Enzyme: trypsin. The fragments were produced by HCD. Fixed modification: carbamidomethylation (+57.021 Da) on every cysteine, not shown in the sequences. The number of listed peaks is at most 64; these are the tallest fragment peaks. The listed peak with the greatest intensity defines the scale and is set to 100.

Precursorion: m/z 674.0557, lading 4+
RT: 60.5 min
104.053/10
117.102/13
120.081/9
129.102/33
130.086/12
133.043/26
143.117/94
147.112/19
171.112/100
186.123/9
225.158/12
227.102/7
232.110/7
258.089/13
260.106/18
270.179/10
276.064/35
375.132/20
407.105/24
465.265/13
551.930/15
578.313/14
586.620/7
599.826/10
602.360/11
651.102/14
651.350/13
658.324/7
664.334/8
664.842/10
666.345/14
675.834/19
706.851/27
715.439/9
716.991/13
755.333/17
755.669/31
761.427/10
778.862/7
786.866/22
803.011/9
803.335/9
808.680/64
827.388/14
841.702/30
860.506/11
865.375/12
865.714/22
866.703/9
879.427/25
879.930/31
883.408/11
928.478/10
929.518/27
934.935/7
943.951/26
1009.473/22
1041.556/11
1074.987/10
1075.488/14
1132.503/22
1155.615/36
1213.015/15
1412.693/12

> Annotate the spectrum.
104.053: imm. M
129.102: y1-H2O
130.086: y1-NH3
133.043: imm. C(cam)
143.117: a2
147.112: y1
171.112: b2
186.123: internal-GK
227.102: internal-PE
232.110: internal-VC-CO
258.089: internal-CP
260.106: internal-VC
270.179: b3
276.064: internal-CD
375.132: internal-VCD
407.105: internal-CDM
465.265: y8^2+
578.313: y10^2+
586.620: y15^3+
658.324: y11^2+
706.851: y12^2+
716.991: y18^3+
755.333: y19^3+
755.669: y19^3+ 13C
786.866: y13^2+
808.680: y20^3+
841.702: y21^3+
865.375: y22^3+
865.714: y22^3+ 13C
879.427: y15^2+
879.930: y15^2+ 13C
929.518: y8
934.935: y16-H2O^2+
943.951: y16^2+
1009.473: y17^2+
1074.987: y18^2+
1075.488: y18^2+ 13C
1132.503: y19^2+
1155.615: y10
1412.693: y12

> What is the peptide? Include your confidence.
VAVCDMMEGKCPCPEPLRGVMEK [confident]

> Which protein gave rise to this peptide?
Ubiquitin-conjugating enzyme E2 Z (UBE2Z, Q9H832), residues 251 to 273.